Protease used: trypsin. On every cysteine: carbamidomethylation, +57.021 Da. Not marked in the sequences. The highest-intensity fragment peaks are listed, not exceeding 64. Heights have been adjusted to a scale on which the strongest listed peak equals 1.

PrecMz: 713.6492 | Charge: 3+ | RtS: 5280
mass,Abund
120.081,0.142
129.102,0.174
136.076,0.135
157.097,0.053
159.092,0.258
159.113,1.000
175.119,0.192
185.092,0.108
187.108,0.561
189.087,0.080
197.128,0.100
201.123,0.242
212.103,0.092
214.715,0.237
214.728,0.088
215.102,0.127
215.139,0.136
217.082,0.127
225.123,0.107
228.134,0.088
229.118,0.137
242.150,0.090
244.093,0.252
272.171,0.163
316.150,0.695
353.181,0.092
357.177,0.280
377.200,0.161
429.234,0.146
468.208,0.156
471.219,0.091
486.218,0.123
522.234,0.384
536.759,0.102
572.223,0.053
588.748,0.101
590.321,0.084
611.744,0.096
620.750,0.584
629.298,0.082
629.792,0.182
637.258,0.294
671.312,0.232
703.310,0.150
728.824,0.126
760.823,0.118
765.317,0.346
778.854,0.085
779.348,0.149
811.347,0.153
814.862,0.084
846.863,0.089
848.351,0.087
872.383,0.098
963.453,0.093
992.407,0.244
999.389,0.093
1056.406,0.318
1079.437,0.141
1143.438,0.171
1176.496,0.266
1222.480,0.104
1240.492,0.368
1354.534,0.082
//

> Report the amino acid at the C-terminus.
Residue: arginine (R).

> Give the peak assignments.
175.119  y1 +R
522.234  y4 +SME
637.258  y5 +D
765.317  y6 +Q
999.389  y8 +SM(ox)
1056.406  y9 +G
1143.438  y10 +S
572.223  y10^2+
1240.492  y11 +P
620.750  y11^2+
1354.534  y12 +N
187.108  b2 +SV
316.150  b3 +E
429.234  b4 +I
848.351  y7-64
992.407  y9-64
1079.437  y10-64
1176.496  y11-64
1222.480  y11-18
588.748  y11-64^2+
611.744  y11-18^2+
159.113  a2
157.097  internal PS-28
185.092  internal PS
201.123  internal VE-28
212.103  internal NP
228.134  internal IN
229.118  internal VE
242.150  internal IQ
244.093  internal QD
357.177  internal IQD
471.219  internal QDIN
486.218  internal EIQD

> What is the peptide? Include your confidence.
SVEIQDINPSGSM(ox)QDSMER, 99%

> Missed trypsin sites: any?
None.

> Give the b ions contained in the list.
b2, b3 and b4.

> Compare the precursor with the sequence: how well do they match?
m/z calculated: 713.6491. Resulting error: +0.1 ppm.

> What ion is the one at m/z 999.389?
The m/z 999.389 peak is y8, meaning the last 8 residues (SMQDSMER), charge 1+.